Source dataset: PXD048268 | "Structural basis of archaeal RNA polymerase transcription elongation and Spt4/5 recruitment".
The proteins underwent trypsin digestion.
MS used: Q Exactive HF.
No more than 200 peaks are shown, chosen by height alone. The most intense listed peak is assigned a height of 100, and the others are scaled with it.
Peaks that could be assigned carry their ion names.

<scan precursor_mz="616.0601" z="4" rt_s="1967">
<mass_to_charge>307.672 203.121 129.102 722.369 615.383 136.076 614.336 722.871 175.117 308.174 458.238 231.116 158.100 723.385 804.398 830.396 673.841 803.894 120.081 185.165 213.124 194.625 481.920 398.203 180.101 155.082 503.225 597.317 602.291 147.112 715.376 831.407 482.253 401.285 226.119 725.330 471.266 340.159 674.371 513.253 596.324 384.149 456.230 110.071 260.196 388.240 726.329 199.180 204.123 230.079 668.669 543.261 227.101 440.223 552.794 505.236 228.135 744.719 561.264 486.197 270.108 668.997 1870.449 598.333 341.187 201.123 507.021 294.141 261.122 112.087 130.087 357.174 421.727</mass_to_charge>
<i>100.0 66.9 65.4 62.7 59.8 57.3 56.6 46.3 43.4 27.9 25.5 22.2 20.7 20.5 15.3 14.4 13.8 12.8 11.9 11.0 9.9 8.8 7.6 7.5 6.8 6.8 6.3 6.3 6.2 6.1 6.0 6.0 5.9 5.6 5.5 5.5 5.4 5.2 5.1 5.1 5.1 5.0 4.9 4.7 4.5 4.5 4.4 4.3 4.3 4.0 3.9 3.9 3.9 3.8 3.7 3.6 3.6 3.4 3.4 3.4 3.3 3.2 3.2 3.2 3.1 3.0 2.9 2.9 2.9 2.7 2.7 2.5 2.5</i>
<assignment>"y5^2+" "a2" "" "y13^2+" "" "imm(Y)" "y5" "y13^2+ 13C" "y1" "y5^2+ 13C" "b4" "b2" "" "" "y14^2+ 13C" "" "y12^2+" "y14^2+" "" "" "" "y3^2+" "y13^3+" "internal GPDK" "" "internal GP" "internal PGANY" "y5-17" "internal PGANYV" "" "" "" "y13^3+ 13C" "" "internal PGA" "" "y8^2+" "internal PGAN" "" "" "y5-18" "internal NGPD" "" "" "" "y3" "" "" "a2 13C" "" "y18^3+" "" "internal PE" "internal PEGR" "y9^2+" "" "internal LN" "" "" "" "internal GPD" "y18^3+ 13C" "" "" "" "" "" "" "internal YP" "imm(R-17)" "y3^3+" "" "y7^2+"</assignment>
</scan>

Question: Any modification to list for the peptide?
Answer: No.

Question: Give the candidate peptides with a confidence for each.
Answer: {"MVLNGPDKYPGANYVIDPEGRR": "90%"}

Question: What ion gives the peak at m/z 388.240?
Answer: The peak at m/z 388.240 is y3: the last 3 residues (GRR), charge 1+.

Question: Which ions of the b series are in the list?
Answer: b2 and b4.

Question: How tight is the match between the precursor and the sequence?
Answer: The deviation from the calculated m/z of 616.0628 is -4.3 ppm.

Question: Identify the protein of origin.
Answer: DNA-directed RNA polymerase subunit Rpo1N (rpoA1, A0A5C0XPL7), residues 370 to 391; number of other genes with the same peptide: 1.